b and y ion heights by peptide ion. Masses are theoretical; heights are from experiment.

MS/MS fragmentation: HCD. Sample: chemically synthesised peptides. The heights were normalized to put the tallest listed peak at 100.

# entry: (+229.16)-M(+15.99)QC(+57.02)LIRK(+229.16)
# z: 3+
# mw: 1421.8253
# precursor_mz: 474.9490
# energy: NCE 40
peak|mz|Int.|assignment
1|266.692|2|y2^2+
2|323.234|10|y3^2+
3|376.276|100|y1
4|377.206|5|b1
5|379.776|14|y4^2+
6|459.791|14|y5^2+
7|505.264|10|b2
8|523.821|67|y6^2+
9|532.377|5|y2
10|645.461|2|y3
11|665.295|10|b3
12|778.379|5|b4
13|918.576|5|y5

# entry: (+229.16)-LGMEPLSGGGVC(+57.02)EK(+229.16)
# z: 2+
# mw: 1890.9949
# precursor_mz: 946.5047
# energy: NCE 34
peak|mz|Int.|assignment
1|343.254|39|b1
2|376.276|43|y1
3|400.276|28|b2
4|505.318|14|y2
5|531.316|41|b3
6|568.303|3|y9^2+
7|616.829|8|y10^2+
8|660.359|100|b4
9|665.349|30|y3
10|757.412|10|b5
11|764.417|6|y4
12|775.381|1|y13^2+
13|821.439|10|y5
14|870.496|13|b6
15|878.460|14|y6
16|935.482|24|y7
17|957.528|10|b7
18|1014.549|5|b8
19|1022.514|26|y8
20|1071.571|4|b9
21|1128.592|5|b10
22|1135.598|6|y9
23|1227.661|5|b11
24|1232.651|56|y10
25|1361.693|6|y11
26|1387.691|1|b12
27|1492.734|2|y12
28|1516.734|3|b13
29|1549.755|8|y13

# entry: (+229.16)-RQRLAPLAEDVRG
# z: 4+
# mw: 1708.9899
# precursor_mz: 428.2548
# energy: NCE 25
peak|mz|Int.|assignment
1|223.622|1|y4^2+
2|224.149|1|b3^3+
3|232.140|8|y2
4|285.522|11|b5^3+
5|288.143|1|y5^2+
6|317.873|48|b6^3+
7|323.661|5|y6^2+
8|331.209|79|y3
9|355.568|67|b7^3+
10|379.247|74|b8^3+
11|422.261|46|b9^3+
12|427.780|13|b5^2+
13|446.236|44|y4
14|460.603|100|b10^3+
15|476.306|3|b6^2+
16|532.848|53|b7^2+
17|568.367|38|b8^2+
18|575.278|42|y5
19|632.888|5|b9^2+
20|646.315|34|y6
21|690.401|2|b10^2+
22|759.400|3|y7
23|856.452|1|y8

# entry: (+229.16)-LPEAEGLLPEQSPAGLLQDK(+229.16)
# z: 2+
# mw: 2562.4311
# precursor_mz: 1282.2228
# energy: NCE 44
peak|mz|Int.|assignment
1|343.254|100|b1
2|376.276|77|y1
3|440.307|5|b2
4|491.303|20|y2
5|569.350|22|b3
6|619.361|24|y3
7|640.387|16|b4
8|732.445|19|y4
9|769.429|23|b5
10|826.451|57|b6
11|845.529|5|y5
12|902.551|12|y6
13|939.535|32|b7
14|973.588|4|y7
15|1052.619|16|b8
16|1070.641|19|y8
17|1157.673|5|y9
18|1278.714|1|b10
19|1511.827|4|y12

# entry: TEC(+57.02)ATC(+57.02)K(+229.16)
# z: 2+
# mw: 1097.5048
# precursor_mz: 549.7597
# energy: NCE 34
peak|mz|Int.|assignment
1|231.098|32|b2
2|376.276|38|y1
3|391.128|19|b3
4|434.715|10|y5^2+
5|536.306|70|y2
6|637.354|100|y3
7|708.391|56|y4
8|868.422|45|y5

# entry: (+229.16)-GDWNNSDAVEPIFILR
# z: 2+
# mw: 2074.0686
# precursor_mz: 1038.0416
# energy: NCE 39
peak|mz|Int.|assignment
1|175.119|51|y1
2|287.192|14|b1
3|288.203|10|y2
4|401.287|8|y3
5|402.219|100|b2
6|529.324|2|y9^2+
7|548.355|10|y4
8|588.298|14|b3
9|661.440|3|y5
10|702.341|22|b4
11|758.492|69|y6
12|816.384|14|b5
13|887.535|11|y7
14|903.416|6|b6
15|986.603|7|y8
16|1018.443|45|b7
17|1057.641|54|y9
18|1089.480|25|b8
19|1172.667|8|y10
20|1188.548|17|b9
21|1259.699|8|y11
22|1317.591|22|b10
23|1373.742|6|y12
24|1414.644|3|b11
25|1487.785|5|y13
26|1527.728|2|b12
27|1673.865|7|y14

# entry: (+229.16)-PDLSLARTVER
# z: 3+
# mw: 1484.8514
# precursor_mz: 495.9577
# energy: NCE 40
peak|mz|Int.|assignment
1|175.119|100|y1
2|304.162|5|y2
3|366.212|2|y6^2+
4|403.230|7|y3
5|422.754|3|y7^2+
6|442.250|47|b2
7|466.270|14|y8^2+
8|491.798|7|b7^2+
9|504.278|18|y4
10|522.812|36|y9^2+
11|542.322|4|b8^2+
12|555.334|17|b3
13|580.325|9|y10^2+
14|591.856|3|b9^2+
15|642.366|43|b4
16|656.377|15|b10^2+
17|755.450|7|b5
18|826.487|4|b6
19|931.532|2|y8

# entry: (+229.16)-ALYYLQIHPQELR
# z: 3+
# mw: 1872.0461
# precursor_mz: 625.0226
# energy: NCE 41
peak|mz|Int.|assignment
1|175.119|22|y1
2|288.203|29|y2
3|301.207|22|b1
4|321.682|5|y5^2+
5|390.212|4|y6^2+
6|414.291|42|b2
7|417.246|5|y3
8|545.304|9|y4
9|577.355|85|b3
10|616.355|1|b8^2+
11|642.357|100|y5
12|740.418|80|b4
13|779.416|25|y6
14|853.502|39|b5
15|892.500|12|y7
16|981.561|30|b6
17|1020.559|7|y8
18|1094.645|6|b7
19|1133.643|3|y9
20|1296.706|2|y10

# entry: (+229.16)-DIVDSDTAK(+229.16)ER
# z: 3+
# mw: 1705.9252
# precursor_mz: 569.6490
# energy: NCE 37
peak|mz|Int.|assignment
1|175.119|27|y1
2|304.162|2|y2
3|331.213|1|y3^2+
4|345.197|25|b1
5|366.732|4|y4^2+
6|417.256|100|y5^2+
7|458.281|24|b2
8|474.769|2|y6^2+
9|518.285|70|y7^2+
10|557.350|19|b3
11|575.799|4|y8^2+
12|625.333|9|y9^2+
13|661.419|2|y3
14|672.377|59|b4
15|681.875|21|y10^2+
16|702.393|9|b9^2+
17|732.457|3|y4
18|759.409|7|b5
19|766.914|23|b10^2+
20|833.504|4|y5
21|874.436|48|b6
22|948.531|2|y6
23|975.483|3|b7
24|1035.563|4|y7
25|1046.520|3|b8
26|1150.590|8|y8
27|1249.659|4|y9

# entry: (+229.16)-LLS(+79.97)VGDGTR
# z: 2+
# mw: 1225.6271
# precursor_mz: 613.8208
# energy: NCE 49
peak|mz|Int.|assignment
1|175.119|73|y1
2|276.167|3|y2
3|333.188|100|y3
4|343.254|53|b1
5|448.215|3|y4
6|456.338|18|b2
7|505.237|4|y5
8|604.305|4|y6